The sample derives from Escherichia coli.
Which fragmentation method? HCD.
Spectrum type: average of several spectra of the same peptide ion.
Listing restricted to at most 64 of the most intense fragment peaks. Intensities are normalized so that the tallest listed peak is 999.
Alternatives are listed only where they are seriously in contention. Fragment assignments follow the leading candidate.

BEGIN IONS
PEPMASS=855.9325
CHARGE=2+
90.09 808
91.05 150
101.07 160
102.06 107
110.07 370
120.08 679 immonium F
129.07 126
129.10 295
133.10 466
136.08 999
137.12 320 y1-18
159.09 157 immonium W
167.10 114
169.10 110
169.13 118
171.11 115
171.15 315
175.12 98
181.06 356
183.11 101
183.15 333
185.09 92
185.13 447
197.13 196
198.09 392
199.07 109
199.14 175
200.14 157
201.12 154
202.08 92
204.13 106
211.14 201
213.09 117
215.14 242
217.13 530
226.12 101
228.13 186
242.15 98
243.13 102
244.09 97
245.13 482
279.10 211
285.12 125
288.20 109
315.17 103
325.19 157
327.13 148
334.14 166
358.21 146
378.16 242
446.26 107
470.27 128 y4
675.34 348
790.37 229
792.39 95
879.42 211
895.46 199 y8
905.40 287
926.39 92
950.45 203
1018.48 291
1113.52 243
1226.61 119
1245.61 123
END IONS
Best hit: FAPLNSWPDNVSLDK[Label:13C(6)15N(2)] (confidence 60%); alternatively another sequence or form (confidence 40%)